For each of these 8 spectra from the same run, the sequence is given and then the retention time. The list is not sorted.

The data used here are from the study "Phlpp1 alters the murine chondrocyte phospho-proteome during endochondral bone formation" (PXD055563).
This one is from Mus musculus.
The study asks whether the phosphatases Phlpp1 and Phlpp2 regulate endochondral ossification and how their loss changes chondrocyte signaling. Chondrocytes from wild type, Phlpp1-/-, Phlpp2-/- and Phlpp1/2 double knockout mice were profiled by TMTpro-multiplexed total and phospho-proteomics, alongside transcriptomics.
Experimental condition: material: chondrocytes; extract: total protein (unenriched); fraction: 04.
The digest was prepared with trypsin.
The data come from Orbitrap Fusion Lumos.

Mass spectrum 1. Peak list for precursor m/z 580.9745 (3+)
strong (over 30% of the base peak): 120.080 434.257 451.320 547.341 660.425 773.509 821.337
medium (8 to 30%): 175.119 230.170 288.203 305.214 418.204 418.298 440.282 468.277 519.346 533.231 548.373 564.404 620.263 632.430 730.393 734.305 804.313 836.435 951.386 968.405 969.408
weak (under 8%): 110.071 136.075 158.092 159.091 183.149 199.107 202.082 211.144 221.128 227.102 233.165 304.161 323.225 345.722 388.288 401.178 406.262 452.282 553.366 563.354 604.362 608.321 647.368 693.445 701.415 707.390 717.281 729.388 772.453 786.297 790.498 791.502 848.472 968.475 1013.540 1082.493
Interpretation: (tmtpro)-ELILFSNSDNER (prob. 0.99)
Matched peaks: y1 at 175.119, y2 at 304.161, y3 at 418.204, y4 at 533.231, y5 at 620.263, y6 at 734.305, y7 at 821.337, y8 at 968.405, b1 at 434.257, b2 at 547.341, b3 at 660.425, b4 at 773.509, y1-17 at 158.092, y3-17 at 401.178, y6-17 at 717.281, y7-17 at 804.313, y8-17 at 951.386, a1 at 406.262, a2 at 519.346, a3 at 632.430, int(SN) at 202.082, immonium F at 120.080, whole tag at 305.214
Eluted at 93.0 min

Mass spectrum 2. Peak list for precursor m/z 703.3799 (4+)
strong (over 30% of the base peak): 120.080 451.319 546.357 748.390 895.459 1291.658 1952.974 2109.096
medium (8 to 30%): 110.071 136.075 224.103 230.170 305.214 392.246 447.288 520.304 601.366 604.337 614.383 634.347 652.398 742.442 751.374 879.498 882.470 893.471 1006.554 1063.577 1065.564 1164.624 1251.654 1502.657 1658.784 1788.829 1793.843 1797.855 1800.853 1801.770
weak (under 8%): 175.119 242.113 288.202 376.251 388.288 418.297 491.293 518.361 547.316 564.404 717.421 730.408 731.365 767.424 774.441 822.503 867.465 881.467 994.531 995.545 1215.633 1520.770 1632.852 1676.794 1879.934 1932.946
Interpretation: (tmtpro)-SQNNFVAILDLPEGEHQYK(tmtpro) (prob. 0.99)
Matched peaks: y1 at 451.319, y2 at 614.383, y3 at 742.442, y4 at 879.498, y8 at 1291.658, y11 at 1632.852, b1 at 392.246, b2 at 520.304, b3 at 634.347, b4 at 748.390, b5 at 895.459, b6 at 994.531, b7 at 1065.564, b4-17 at 731.365, a5 at 867.465, immonium H at 110.071, immonium F at 120.080, immonium Y at 136.075, whole tag at 305.214
Likely interfering peptide: (tmtpro)-AAVPSGASTGIYEALELR (3+, m/z 703.72): y1 at 175.119, y2 at 288.202, b2 at 447.288, b3 at 546.357, y5 at 601.366, y6 at 730.408, y7 at 893.471, y8 at 1006.554, y9 at 1063.577, y10 at 1164.624, y11 at 1251.654
Eluted at 102.1 min

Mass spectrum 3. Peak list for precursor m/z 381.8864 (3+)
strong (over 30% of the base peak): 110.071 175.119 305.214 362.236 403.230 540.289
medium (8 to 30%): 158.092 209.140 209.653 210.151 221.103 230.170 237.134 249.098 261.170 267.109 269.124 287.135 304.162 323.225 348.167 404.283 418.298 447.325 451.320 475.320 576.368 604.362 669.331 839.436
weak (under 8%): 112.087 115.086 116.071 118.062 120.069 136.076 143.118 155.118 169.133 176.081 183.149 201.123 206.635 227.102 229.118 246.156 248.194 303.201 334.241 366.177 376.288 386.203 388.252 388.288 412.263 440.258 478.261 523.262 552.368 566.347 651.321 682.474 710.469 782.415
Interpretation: (tmtpro)-GLEHVER (prob. 0.99)
Matched peaks: y1 at 175.119, y2 at 304.162, y3 at 403.230, y4 at 540.289, y5 at 669.331, y6 at 782.415, b1 at 362.236, b2 at 475.320, b3 at 604.362, y1-17 at 158.092, y2-17 at 287.135, y3-17 at 386.203, y4-17 at 523.262, y5-18 at 651.321, a1 at 334.241, a2 at 447.325, a3 at 576.368, int(VE-28) at 201.123, int(HV-28) at 209.140, int(VE) at 229.118, int(HV) at 237.134, int(EH-18) at 249.098, int(EH) at 267.109, int(EHV-18) at 348.167, int(EHV) at 366.177, immonium H at 110.071, immonium R-17 at 112.087, whole tag at 305.214
Eluted at 33.4 min

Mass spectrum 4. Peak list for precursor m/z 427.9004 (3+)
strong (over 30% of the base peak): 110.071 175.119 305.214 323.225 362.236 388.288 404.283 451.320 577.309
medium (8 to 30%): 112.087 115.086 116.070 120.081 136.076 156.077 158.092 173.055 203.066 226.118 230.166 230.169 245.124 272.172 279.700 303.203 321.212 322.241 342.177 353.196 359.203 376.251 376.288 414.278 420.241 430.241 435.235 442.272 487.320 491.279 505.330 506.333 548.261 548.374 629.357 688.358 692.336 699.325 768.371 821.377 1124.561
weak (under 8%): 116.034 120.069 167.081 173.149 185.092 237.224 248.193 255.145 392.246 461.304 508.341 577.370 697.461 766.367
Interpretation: (tmtpro)-REDFAPSR (prob. 0.99)
Matched peaks: y1 at 175.119, y3 at 359.203, y4 at 430.241, y5 at 577.309, y6 at 692.336, y7 at 821.377, b3(2+) at 353.196, y1-17 at 158.092, y2-17 at 245.124, y3-17 at 342.177, b3-17 at 688.358, immonium R-17 at 112.087, immonium F at 120.081, whole tag at 305.214
Eluted at 34.7 min

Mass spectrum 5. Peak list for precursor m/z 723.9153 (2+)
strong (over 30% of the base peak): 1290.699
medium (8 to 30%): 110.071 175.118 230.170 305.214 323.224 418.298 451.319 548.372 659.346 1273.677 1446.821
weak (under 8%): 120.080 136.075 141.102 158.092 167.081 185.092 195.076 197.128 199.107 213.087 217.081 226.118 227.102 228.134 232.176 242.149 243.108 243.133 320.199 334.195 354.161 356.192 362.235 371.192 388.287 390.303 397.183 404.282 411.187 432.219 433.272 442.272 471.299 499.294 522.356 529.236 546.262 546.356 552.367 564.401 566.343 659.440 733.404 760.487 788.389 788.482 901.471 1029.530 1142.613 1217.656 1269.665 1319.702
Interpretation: (tmtpro)-LQLELNQER (prob. 0.99)
Matched peaks: y1 at 175.118, y3 at 432.219, y4 at 546.262, y5 at 659.346, y6 at 788.389, y7 at 901.471, y8 at 1029.530, b1 at 418.298, b2 at 546.356, b3 at 659.440, b4 at 788.482, y1-17 at 158.092, y4-17 at 529.236, a1 at 390.303, a4 at 760.487, p at 1446.821, whole tag at 305.214
Eluted at 76.8 min

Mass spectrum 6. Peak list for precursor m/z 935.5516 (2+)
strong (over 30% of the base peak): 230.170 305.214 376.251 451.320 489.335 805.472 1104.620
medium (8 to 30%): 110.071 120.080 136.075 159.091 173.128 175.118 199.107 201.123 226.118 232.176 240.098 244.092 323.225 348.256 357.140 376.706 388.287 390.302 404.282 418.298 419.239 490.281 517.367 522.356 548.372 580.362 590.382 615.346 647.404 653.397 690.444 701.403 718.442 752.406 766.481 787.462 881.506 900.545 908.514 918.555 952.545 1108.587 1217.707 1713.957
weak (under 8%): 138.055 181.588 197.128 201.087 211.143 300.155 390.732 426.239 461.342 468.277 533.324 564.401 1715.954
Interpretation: (tmtpro)-AITGASLADIMAK(tmtpro) (prob. 0.99)
Matched peaks: y1 at 451.320, y2 at 522.356, y3 at 653.397, y4 at 766.481, y5 at 881.506, y6 at 952.545, b1 at 376.251, b2 at 489.335, b3 at 590.382, b4 at 647.404, b5 at 718.442, b6 at 805.472, b7 at 918.555, b9 at 1104.620, b10 at 1217.707, b6-18 at 787.462, b7-18 at 900.545, a1 at 348.256, a2 at 461.342, a5 at 690.444, int(SL-28) at 173.128, int(SL) at 201.123, int(LAD) at 300.155, whole tag at 305.214
Eluted at 106.3 min

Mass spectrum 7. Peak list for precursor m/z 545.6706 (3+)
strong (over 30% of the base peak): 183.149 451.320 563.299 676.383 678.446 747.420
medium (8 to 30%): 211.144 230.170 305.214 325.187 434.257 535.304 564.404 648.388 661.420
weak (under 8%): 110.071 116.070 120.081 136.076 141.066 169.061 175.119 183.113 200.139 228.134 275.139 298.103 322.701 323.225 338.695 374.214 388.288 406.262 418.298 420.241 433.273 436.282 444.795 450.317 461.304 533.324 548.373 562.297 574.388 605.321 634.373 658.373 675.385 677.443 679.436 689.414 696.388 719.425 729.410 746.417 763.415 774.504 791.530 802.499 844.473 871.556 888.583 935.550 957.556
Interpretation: (tmtpro)-EEIAPINLK(tmtpro) (prob. 0.99)
Matched peaks: y1 at 451.320, y2 at 564.404, y3 at 678.446, y4 at 791.530, y5 at 888.583, y5(2+) at 444.795, b1 at 434.257, b2 at 563.299, b3 at 676.383, b4 at 747.420, b5 at 844.473, b6 at 957.556, y3-17 at 661.420, y4-17 at 774.504, y5-17 at 871.556, y5-17(2+) at 436.282, b3-18 at 658.373, b4-18 at 729.410, a1 at 406.262, a2 at 535.304, a3 at 648.388, a4 at 719.425, int(PI-28) at 183.149, int(IN-28) at 200.139, int(PI) at 211.144, int(IN) at 228.134, int(PIN) at 325.187, whole tag at 305.214
Eluted at 87.7 min

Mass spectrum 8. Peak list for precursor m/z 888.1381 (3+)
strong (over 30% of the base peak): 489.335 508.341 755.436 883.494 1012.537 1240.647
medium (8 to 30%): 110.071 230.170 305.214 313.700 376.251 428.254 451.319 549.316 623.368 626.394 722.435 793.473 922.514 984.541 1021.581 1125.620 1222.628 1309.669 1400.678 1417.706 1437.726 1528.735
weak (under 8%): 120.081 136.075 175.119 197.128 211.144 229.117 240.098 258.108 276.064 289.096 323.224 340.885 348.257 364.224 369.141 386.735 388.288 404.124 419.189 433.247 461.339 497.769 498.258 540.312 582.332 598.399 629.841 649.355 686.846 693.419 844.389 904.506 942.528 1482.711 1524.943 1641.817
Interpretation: (tmtpro)-ALHEQEIDC(cam)QLVEAVDGK(tmtpro) (prob. 0.99)
Matched peaks: y1 at 451.319, y2 at 508.341, y3 at 623.368, y4 at 722.435, y5 at 793.473, y6 at 922.514, y7 at 1021.581, b1 at 376.251, b2 at 489.335, b3 at 626.394, b3(2+) at 313.700, b4 at 755.436, b5 at 883.494, b6 at 1012.537, b7 at 1125.620, b8 at 1240.647, b9 at 1400.678, b10 at 1528.735, b11 at 1641.817, y6-18 at 904.506, b5-18(2+) at 433.247, b6-18(2+) at 497.769, b6-17(2+) at 498.258, b8-18 at 1222.628, a1 at 348.257, a2 at 461.339, a3 at 598.399, a6 at 984.541, int(ID) at 229.117, int(EQ-18) at 240.098, int(EQ) at 258.108, int(DC(cam)) at 276.064, int(C(cam)Q) at 289.096, int(DC(cam)Q) at 404.124, immonium H at 110.071, whole tag at 305.214
Eluted at 92.2 min